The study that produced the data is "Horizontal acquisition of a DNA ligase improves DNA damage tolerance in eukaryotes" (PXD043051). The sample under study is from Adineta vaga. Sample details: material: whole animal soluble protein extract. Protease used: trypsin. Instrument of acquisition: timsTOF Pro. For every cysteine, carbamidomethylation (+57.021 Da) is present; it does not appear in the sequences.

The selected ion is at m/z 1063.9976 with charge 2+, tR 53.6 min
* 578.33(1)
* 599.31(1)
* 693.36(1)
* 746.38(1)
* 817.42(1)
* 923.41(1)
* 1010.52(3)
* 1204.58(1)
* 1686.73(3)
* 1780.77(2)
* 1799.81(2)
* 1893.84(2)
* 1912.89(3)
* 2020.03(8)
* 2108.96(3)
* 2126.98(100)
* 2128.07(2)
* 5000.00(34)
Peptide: VDLIHDDDQCVAFHDISK (90%)
Modified residues: only the fixed ones; Monoisotopic mass: 2125.9739 Da; Share of listed intensity explained: 71%; Bonds covered: 11 of 17; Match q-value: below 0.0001; Neutral mass: 2125.981 Da; Residues whose order the peaks leave open: V1-D2, Q9-V11, H14-D15, S17-K18
Peaks accounted for:
- 578.33: b5
- 599.31: y5
- 693.36: b6
- 746.38: y6
- 817.42: y7
- 923.41: b8
- 1204.58: y10
- 1686.73: y14
- 1780.77: b15
- 1799.81: y15
- 1893.84: b16
- 1912.89: y16
- 2126.98: precursor